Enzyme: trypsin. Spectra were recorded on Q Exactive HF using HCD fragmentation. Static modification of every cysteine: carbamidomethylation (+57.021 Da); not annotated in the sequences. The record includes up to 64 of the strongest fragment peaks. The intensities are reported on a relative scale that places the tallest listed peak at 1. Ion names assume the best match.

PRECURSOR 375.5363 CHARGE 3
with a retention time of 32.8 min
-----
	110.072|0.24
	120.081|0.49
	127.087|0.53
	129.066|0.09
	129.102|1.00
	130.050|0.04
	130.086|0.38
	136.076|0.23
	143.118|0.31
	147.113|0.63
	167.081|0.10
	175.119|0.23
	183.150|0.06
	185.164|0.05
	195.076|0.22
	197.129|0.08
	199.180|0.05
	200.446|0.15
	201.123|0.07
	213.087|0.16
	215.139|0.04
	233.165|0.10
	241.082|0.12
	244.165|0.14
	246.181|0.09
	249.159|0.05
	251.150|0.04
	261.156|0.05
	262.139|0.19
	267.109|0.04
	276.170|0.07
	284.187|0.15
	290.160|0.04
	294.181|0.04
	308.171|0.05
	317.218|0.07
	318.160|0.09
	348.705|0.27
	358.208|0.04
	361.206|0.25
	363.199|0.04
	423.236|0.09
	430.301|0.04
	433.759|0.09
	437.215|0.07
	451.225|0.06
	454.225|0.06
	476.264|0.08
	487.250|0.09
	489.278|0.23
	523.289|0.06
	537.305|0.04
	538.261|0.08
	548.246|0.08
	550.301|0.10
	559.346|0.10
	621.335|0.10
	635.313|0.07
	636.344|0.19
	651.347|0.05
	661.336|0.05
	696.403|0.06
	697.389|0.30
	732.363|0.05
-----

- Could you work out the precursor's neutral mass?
  The value is 1123.587 Da, the product of (m/z − 1.00728) and 3.

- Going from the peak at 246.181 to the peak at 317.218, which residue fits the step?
  The step is 71.037; alanine (A) has residue mass 71.037 and matches it.

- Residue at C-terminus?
  K = lysine.

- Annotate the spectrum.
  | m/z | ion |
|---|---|
| 147.113 | y1+ |
| 246.181 | y2+ |
| 317.218 | y3+ |
| 430.301 | y4+ |
| 559.346 | y5+ |
| 696.403 | y6+ |
| 348.705 | y6++ |
| 433.759 | y8++ |
| 129.102 | y1-H2O+ |
| 130.086 | y1-NH3+ |
| 489.278 | y9-H2O++ |
| 241.082 | b2-H2O+ |
| 548.246 | b5-H2O+ |
| 308.171 | internal-GLH |
| 437.215 | internal-EGLH |
| 110.072 | imm H |

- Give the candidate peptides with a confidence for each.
  - EEGLHELAVK	0.99

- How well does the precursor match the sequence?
  Compared with the calculated m/z (375.5364), the error amounts to -0.2 ppm.

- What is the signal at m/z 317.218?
  The peak at m/z 317.218 belongs to y3+, i.e. the last 3 residues (AVK), charge 1+.

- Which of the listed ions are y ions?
  y1, y2, y3, y4, y5, y6 and y8.

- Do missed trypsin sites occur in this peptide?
  Zero.